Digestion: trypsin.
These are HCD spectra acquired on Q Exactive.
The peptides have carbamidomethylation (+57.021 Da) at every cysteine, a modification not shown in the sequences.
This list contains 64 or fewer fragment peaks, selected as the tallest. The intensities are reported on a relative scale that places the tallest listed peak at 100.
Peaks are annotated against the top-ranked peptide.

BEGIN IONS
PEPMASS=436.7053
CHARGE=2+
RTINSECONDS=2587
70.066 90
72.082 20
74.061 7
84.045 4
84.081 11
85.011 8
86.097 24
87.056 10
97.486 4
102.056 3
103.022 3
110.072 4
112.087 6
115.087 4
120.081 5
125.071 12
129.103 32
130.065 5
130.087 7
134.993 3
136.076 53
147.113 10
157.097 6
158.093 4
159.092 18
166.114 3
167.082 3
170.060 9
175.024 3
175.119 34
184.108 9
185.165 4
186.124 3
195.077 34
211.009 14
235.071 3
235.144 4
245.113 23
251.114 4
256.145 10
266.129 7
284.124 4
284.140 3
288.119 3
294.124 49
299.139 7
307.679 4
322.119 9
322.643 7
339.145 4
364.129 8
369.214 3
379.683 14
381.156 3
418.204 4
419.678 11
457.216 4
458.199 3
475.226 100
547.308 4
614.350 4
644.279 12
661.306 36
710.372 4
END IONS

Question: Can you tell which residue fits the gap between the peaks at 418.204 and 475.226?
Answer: The residue mass of glycine (G) is 57.021, which matches the gap of 57.022.

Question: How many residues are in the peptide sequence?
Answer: 7 residues in total.

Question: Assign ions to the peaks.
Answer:
mz,ion
175.119,y1 +R
418.204,y3 +NE
475.226,y4 +G
661.306,y5 +W
379.683,y6^2+ +P
158.093,y1-NH3
457.216,y4-H2O
458.199,y4-NH3
644.279,y5-NH3
322.643,y5-NH3^2+
195.077,b2-NH3
381.156,b3-NH3
87.056,a1
184.108,a2
256.145,int. PW-CO
284.140,int. PW
70.066,Imm-P
84.045,Imm-E-H2O
102.056,Imm-E
112.087,Imm-R-NH3
159.092,Imm-W

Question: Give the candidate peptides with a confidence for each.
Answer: NPWGNER
Posterior probability: 0.99